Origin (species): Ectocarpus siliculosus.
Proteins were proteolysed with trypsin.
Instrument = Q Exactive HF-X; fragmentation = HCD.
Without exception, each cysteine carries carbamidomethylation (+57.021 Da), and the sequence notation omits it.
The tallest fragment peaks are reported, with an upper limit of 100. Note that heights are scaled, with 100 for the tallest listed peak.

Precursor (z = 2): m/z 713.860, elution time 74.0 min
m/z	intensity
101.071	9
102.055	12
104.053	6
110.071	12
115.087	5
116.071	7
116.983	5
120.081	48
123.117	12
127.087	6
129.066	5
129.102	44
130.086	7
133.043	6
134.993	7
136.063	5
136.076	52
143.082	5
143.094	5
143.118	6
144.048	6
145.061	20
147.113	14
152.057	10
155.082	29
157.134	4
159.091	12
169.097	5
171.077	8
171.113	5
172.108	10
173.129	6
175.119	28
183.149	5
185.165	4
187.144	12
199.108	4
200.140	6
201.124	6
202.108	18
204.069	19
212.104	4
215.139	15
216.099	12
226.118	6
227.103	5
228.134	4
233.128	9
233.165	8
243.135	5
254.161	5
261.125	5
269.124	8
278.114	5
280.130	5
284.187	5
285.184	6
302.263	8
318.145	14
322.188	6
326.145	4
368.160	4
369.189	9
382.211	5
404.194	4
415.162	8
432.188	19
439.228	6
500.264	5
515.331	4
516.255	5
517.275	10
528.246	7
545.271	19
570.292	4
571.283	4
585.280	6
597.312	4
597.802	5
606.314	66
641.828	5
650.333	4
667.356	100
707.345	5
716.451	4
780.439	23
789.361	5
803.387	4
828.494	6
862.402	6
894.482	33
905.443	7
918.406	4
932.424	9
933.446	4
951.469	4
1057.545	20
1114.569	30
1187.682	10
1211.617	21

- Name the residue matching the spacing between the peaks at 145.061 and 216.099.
  Gap 71.038: alanine (A), residue mass 71.037.

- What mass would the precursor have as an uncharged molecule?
  1425.705 Da, where the mass equals 2 times (m/z − 1.00728).

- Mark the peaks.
    175.119 y1
  322.188 y2
  667.356 y5
  780.439 y6
  894.482 y7
  1057.545 y8
  1114.569 y9
  1211.617 y10
  606.314 y10^2+
  641.828 y11^2+
  145.061 b2
  216.099 b3
  650.333 y5-NH3
  382.211 y6-NH3^2+
  439.228 y7-NH3^2+
  597.312 y10-H2O^2+
  597.802 y10-NH3^2+
  101.071 internal-GA-CO
  127.087 internal-PG-CO
  129.066 internal-GA
  155.082 internal-PG
  169.097 internal-AP
  171.113 internal-PT-CO
  199.108 internal-PT
  200.140 internal-NL-CO
  226.118 internal-GAP
  228.134 internal-NL
  278.114 internal-YN
  318.145 internal-PGY
  432.188 internal-PGYN
  545.271 internal-PGYNL
  120.081 Imm-F
  136.076 Imm-Y

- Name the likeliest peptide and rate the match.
  SGAPGYNLPTFFR (99%)

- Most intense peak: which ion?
  That's y5 at m/z 667.356, in other words the last 5 residues (PTFFR), charge 1+.

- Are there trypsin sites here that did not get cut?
  No missed cleavages.